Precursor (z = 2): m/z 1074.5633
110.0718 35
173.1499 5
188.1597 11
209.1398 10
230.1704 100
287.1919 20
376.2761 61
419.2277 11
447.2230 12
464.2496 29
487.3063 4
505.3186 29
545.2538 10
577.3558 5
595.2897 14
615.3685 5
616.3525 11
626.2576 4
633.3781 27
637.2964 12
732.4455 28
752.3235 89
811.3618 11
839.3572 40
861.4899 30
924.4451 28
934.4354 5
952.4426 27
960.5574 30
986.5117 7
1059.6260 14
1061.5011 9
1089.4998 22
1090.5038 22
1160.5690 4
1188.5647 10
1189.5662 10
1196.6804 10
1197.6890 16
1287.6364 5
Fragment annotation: 376.2761 is y1, 505.3186 is y2, 633.3781 is y3, 732.4455 is y4, 861.4899 is y5, 960.5574 is y6, 1059.6260 is y7, 1196.6804 is y8, 287.1919 is b1, 447.2230 is b2, 637.2964 is b3, 752.3235 is b4, 839.3572 is b5, 952.4426 is b6, 1089.4998 is b7, 545.2538 is b7++, 1188.5647 is b8, 1287.6364 is b9, 487.3063 is y2-H2O, 615.3685 is y3-H2O, 616.3525 is y3-NH3, 934.4354 is b6-H2O, 419.2277 is a2, 811.3618 is a5, 924.4451 is a6, 1061.5011 is a7, 1160.5690 is a8, 110.0718 is immonium H, 230.1704 is cleaved tag, 1090.5038 is b7 isotope, 1189.5662 is b8 isotope
Peptide: (tmt)-GC(cam)W(kyn)DSIHVVEVQEK(tmt) (fairly confident)
Molecular formula: C88[13C]8H152N22[15N]2O29S
Precursor mass error: +1.6 ppm
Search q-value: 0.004
Protein: F-actin-capping protein subunit beta (Capzb, P47757)
Residues: 146-159
Taxon: Mus musculus
Measured neutral mass: 2147.112 Da

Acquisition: The sample under study is from Mus musculus. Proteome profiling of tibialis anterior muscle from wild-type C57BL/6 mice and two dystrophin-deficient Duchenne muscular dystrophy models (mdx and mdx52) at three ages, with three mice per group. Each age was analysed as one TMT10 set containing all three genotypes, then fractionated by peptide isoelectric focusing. The sample: strain: C57BL/6 background; material: tibialis anterior muscle; health: mixed: healthy and Duchenne muscular dystrophy models; time: 16 weeks of age; multiplexed genotypes: wild type, mdx, mdx52 (3 mice each); fraction: IEF fraction 62. The proteins had been digested by trypsin. Spectra were recorded on Q Exactive using HCD fragmentation.